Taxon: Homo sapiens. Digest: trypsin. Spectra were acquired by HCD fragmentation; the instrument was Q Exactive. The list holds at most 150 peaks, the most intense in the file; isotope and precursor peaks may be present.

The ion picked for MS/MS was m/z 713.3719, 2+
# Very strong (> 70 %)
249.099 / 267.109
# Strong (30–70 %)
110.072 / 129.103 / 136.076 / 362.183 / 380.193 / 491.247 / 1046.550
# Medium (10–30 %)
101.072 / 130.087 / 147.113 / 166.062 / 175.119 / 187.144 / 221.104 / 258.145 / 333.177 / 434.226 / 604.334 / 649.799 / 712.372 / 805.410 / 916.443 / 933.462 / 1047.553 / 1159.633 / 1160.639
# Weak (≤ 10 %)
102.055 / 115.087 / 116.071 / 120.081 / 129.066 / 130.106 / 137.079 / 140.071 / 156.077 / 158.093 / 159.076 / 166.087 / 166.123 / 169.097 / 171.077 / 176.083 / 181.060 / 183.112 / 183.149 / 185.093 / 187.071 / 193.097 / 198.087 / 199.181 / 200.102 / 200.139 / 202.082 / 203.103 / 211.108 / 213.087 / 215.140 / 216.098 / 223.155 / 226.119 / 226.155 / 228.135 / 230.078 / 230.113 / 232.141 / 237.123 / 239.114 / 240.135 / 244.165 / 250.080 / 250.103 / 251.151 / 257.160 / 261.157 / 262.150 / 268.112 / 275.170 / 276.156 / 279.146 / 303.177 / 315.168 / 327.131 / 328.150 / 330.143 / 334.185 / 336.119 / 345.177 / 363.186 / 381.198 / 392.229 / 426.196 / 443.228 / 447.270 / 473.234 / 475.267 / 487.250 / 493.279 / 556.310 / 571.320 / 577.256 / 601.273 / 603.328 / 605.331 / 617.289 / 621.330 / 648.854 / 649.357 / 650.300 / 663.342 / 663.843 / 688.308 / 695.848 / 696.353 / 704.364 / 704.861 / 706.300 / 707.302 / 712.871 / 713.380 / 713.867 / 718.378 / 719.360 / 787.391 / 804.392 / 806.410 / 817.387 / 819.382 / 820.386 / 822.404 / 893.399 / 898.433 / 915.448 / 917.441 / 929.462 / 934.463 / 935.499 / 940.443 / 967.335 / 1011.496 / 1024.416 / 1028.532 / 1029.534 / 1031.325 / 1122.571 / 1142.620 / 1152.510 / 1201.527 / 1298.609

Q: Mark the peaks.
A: 147.113 y1 +K, 276.156 y2 +E, 333.177 y3 +G, 434.226 y4 +T, 491.247 y5 +G, 604.334 y6 +I, 718.378 y7 +N, 805.410 y8 +S, 933.462 y9 +Q, 1046.550 y10 +L, 1159.633 y11 +L, 648.854 y12++ +H, 267.109 b2 +EH, 380.193 b3 +L, 493.279 b4 +L, 935.499 b8, 129.103 y1-H2O, 130.087 y1-NH3, 258.145 y2-H2O, 315.168 y3-H2O, 473.234 y5-H2O, 787.391 y8-H2O, 915.448 y9-H2O, 916.443 y9-NH3, 1028.532 y10-H2O, 571.320 y11-H2O++, 249.099 b2-H2O, 362.183 b3-H2O, 475.267 b4-H2O, 603.328 b5-H2O, 102.055 a1, 239.114 a2, 704.364 parent-H2O++, 704.861 parent-NH3++, 159.076 GT internal, 187.071 GE internal, 198.087 QS-H2O internal, 200.139 NI-CO internal, 202.082 SN internal, 216.098 QS internal, 223.155 HL-CO internal, 228.135 NI internal, 251.151 HL internal, 330.143 QSN internal, 443.228 LQSN internal, 101.072 imm Q, 110.072 imm H, 130.106 y1-H2O isotope, 250.103 b2-H2O isotope, 268.112 b2 isotope, 363.186 b3-H2O isotope, 381.198 b3 isotope, 649.357 y12++ isotope, 806.410 y8 isotope, 917.441 y9-NH3 isotope, 934.463 y9 isotope, 1029.534 y10-H2O isotope, 1047.553 y10 isotope, 1160.639 y11 isotope

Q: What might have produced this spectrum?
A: EHLLQSNIGTGEK (confidence 0.99)